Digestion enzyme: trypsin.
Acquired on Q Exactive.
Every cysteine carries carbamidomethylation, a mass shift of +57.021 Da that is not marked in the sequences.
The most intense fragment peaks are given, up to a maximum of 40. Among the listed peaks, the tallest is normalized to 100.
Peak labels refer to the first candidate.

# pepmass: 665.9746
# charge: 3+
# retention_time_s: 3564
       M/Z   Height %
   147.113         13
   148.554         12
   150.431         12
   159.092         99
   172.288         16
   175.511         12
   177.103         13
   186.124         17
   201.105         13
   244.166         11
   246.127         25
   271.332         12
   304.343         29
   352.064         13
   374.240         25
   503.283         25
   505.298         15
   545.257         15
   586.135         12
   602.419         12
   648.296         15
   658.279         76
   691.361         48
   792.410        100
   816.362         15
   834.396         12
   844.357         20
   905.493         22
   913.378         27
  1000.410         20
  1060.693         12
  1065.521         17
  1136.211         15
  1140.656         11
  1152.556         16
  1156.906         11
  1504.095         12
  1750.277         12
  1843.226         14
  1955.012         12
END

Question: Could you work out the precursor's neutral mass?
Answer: Computed: 1994.902 Da. Method: (m/z − 1.00728) × 3.

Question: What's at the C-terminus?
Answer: The residue is lysine (K).

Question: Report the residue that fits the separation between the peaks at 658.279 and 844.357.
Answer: That is a gap of 186.078, so it matches tryptophan (W) (residue mass 186.079).

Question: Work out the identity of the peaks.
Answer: 147.113: y1 | 374.240: y3 | 503.283: y4 | 691.361: y6 | 792.410: y7 | 905.493: y8 | 1065.521: y9 | 1152.556: y10 | 658.279: b5 | 844.357: b6 | 913.378: b7-H2O | 816.362: a6 | 159.092: imm W

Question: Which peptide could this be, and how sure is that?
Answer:
#1 EREENWSCLTSTENLK (secure)

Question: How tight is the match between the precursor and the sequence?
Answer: The computed m/z is 665.9741; the error is therefore +0.8 ppm.

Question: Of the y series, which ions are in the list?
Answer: y1, y3, y4, y6, y7, y8, y9 and y10.

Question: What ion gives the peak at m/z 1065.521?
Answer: The peak at m/z 1065.521 is assigned to y9, which represents the last 9 residues (CLTSTENLK), charge 1+.